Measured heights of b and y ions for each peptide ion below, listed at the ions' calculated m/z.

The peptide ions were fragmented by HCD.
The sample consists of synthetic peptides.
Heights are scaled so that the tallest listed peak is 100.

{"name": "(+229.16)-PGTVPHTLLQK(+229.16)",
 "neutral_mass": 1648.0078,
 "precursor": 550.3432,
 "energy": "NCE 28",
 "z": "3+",
 "peaks": [[309.213,4,"y3++"],[376.276,38,"y1"],[409.740,61,"b6++"],[416.279,4,"y5++"],[460.264,100,"b7++"],[484.808,3,"y6++"],[485.292,11,"b3"],[504.334,82,"y2"],[516.806,56,"b8++"],[533.335,21,"y7++"],[573.348,41,"b9++"],[584.361,72,"b4"],[617.418,73,"y3"],[633.393,3,"y9++"],[637.377,13,"b10++"],[681.413,5,"b5"],[730.502,42,"y4"],[818.472,11,"b6"],[831.550,34,"y5"],[968.609,2,"y6"]]}

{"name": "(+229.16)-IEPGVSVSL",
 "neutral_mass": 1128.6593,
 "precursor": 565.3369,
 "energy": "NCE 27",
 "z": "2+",
 "peaks": [[132.102,10,"y1"],[219.134,100,"y2"],[318.202,7,"y3"],[343.254,3,"b1"],[405.234,6,"y4"],[472.297,29,"b2"],[626.371,26,"b4"],[725.440,66,"b5"],[812.472,66,"b6"],[911.540,70,"b7"],[998.572,6,"b8"]]}

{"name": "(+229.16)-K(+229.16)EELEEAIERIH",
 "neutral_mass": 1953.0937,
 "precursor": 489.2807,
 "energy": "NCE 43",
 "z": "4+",
 "peaks": [[156.077,56,"y1"],[269.161,8,"y2"],[294.218,7,"b1++"],[334.198,2,"y5++"],[358.739,26,"b2++"],[369.716,1,"y6++"],[423.260,100,"b3++"],[425.262,11,"y3"],[479.802,31,"b4++"],[544.324,53,"b5++"],[554.305,31,"y4"],[555.301,8,"y9++"],[562.654,2,"b10+++"],[587.428,1,"b1"],[608.845,28,"b6++"],[644.363,8,"b7++"],[667.389,14,"y5"],[738.426,8,"y6"],[765.427,1,"b9++"],[845.513,2,"b3"],[867.468,2,"y7"]]}

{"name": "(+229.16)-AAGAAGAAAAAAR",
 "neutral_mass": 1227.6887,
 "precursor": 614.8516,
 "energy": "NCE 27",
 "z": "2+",
 "peaks": [[175.119,82,"y1"],[246.156,6,"y2"],[301.207,100,"b1"],[317.193,4,"y3"],[372.244,71,"b2"],[388.230,7,"y4"],[429.266,21,"b3"],[459.267,6,"y5"],[500.303,44,"b4"],[530.305,10,"y6"],[571.340,38,"b5"],[601.342,6,"y7"],[658.363,35,"y8"],[729.400,27,"y9"],[800.437,13,"y10"],[841.473,16,"b9"],[857.459,45,"y11"],[912.510,17,"b10"],[928.496,58,"y12"],[1054.584,27,"b12"]]}

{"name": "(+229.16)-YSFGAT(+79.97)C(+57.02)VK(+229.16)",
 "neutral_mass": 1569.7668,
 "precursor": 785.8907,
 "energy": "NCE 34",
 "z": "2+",
 "peaks": [[376.276,100,"y1"],[393.234,72,"b1"],[475.344,26,"y2"],[480.266,48,"b2"],[627.334,31,"b3"],[635.375,57,"y3"],[684.355,28,"b4"],[755.393,30,"b5"],[1091.516,3,"y7"]]}

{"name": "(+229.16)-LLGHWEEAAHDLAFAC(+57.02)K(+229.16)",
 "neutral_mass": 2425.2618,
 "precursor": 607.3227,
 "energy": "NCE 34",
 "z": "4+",
 "peaks": [[268.657,7,"y2++"],[304.175,3,"y3++"],[325.713,6,"b4++"],[343.254,1,"b1"],[376.276,15,"y1"],[377.710,3,"y4++"],[418.753,4,"b5++"],[456.338,1,"b2"],[458.577,9,"b10+++"],[483.274,6,"b6++"],[487.917,1,"y11+++"],[496.919,100,"b11+++"],[513.360,8,"b3"],[534.614,26,"b12+++"],[536.306,37,"y2"],[547.795,6,"b7++"],[558.293,22,"b13+++"],[583.314,10,"b8++"],[595.813,1,"y8++"],[607.344,40,"y3"],[618.832,11,"b9++"],[650.419,10,"b4"],[687.362,3,"b10++"],[731.372,1,"y11++"],[744.875,16,"b11++"],[754.412,20,"y4"],[795.893,1,"y12++"],[801.417,7,"b12++"],[825.449,10,"y5"],[836.936,10,"b13++"],[910.470,1,"b14++"],[938.533,1,"y6"],[1236.657,2,"b9"]]}

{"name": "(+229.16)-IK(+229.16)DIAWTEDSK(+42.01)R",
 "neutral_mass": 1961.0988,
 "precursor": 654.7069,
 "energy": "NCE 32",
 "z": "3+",
 "peaks": [[175.119,14,"y1"],[343.254,4,"b1"],[350.760,4,"b2++"],[408.273,100,"b3++"],[432.257,35,"y3"],[464.815,19,"b4++"],[500.334,31,"b5++"],[547.283,9,"y4"],[593.373,16,"b6++"],[643.897,7,"b7++"],[676.326,5,"y5"],[708.419,8,"b8++"],[765.932,32,"b9++"],[777.374,11,"y6"],[809.448,5,"b10++"],[810.433,6,"y11++"],[815.539,3,"b3"],[894.501,6,"b11++"],[963.453,9,"y7"],[1034.490,8,"y8"],[1147.574,11,"y9"],[1262.601,2,"y10"]]}

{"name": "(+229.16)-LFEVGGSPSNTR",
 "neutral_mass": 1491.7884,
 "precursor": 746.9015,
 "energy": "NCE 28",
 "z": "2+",
 "peaks": [[175.119,26,"y1"],[343.254,100,"b1"],[490.323,34,"b2"],[574.294,27,"y5"],[619.365,87,"b3"],[775.369,73,"y8"],[832.477,16,"b6"],[874.438,67,"y9"],[919.509,54,"b7"],[1003.480,40,"y10"],[1150.549,82,"y11"],[1217.636,15,"b10"],[1318.684,12,"b11"]]}

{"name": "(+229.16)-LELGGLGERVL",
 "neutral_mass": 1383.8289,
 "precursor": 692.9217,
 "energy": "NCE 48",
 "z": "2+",
 "peaks": [[132.102,6,"y1"],[231.170,21,"y2"],[343.254,71,"b1"],[387.271,39,"y3"],[472.297,100,"b2"],[516.314,5,"y4"],[573.336,9,"y5"],[577.840,4,"b9++"],[585.381,24,"b3"],[627.374,2,"b10++"],[642.402,29,"b4"],[686.420,4,"y6"],[699.424,79,"b5"],[743.441,4,"y7"],[800.462,23,"y8"],[812.508,16,"b6"],[869.529,17,"b7"],[913.547,17,"y9"],[998.572,9,"b8"],[1042.589,11,"y10"]]}

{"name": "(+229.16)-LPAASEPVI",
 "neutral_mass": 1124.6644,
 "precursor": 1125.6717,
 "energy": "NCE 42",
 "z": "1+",
 "peaks": [[231.170,7,"y2"],[328.223,7,"y3"],[343.254,100,"b1"],[440.307,17,"b2"],[511.344,26,"b3"],[582.381,19,"b4"],[669.413,9,"b5"],[798.456,2,"b6"]]}

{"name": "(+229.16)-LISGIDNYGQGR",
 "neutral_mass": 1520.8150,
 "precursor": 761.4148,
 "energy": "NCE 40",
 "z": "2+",
 "peaks": [[175.119,36,"y1"],[232.140,9,"y2"],[343.254,95,"b1"],[360.199,6,"y3"],[417.220,16,"y4"],[456.338,32,"b2"],[543.370,17,"b3"],[580.284,14,"y5"],[600.392,36,"b4"],[694.327,100,"y6"],[713.476,12,"b5"],[809.354,8,"y7"],[828.503,38,"b6"],[922.438,2,"y8"],[942.546,23,"b7"],[979.459,10,"y9"],[1066.491,25,"y10"],[1105.609,2,"b8"],[1179.575,16,"y11"]]}

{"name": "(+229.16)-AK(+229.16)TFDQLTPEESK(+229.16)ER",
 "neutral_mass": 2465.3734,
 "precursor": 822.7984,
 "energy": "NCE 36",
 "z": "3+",
 "peaks": [[175.119,24,"y1"],[301.207,7,"b1"],[304.162,2,"y2"],[329.736,3,"b2++"],[331.213,2,"y3++"],[374.729,11,"y4++"],[380.260,3,"b3++"],[439.251,14,"y5++"],[453.794,6,"b4++"],[511.308,100,"b5++"],[552.298,36,"y7++"],[575.337,57,"b6++"],[602.822,10,"y8++"],[631.879,39,"b7++"],[658.465,7,"b2"],[661.419,3,"y3"],[682.403,33,"b8++"],[723.393,25,"y10++"],[748.451,9,"y4"],[759.513,3,"b3"],[877.494,6,"y5"],[906.581,2,"b4"],[1006.537,2,"y6"],[1021.608,25,"b5"],[1083.594,2,"y14++"],[1103.589,46,"y7"],[1146.638,10,"b14++"],[1149.667,6,"b6"],[1204.637,11,"y8"],[1317.721,3,"y9"],[1363.799,2,"b8"],[1445.780,4,"y10"]]}

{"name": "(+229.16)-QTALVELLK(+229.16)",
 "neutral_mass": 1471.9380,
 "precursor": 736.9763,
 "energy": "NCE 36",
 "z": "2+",
 "peaks": [[358.229,78,"b1"],[376.276,100,"y1"],[459.276,43,"b2"],[489.360,48,"y2"],[530.314,59,"b3"],[558.365,2,"y8++"],[602.444,45,"y3"],[643.398,72,"b4"],[731.486,56,"y4"],[742.466,52,"b5"],[830.555,38,"y5"],[871.509,47,"b6"],[943.639,20,"y6"],[984.593,31,"b7"],[1014.676,17,"y7"],[1097.677,18,"b8"],[1115.724,28,"y8"]]}

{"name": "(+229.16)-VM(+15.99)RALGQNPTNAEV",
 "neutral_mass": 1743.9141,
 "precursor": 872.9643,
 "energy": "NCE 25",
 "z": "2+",
 "peaks": [[247.129,2,"y2"],[329.239,7,"b1"],[558.313,11,"b8++"],[606.840,2,"b9++"],[630.309,25,"y6"],[657.364,11,"b10++"],[714.385,38,"b11++"],[744.352,7,"y7"],[749.904,53,"b12++"],[814.425,100,"b13++"],[816.496,8,"b5"],[929.432,4,"y9"],[1001.576,6,"b7"],[1115.619,16,"b8"],[1313.720,3,"b10"],[1416.690,3,"y13"]]}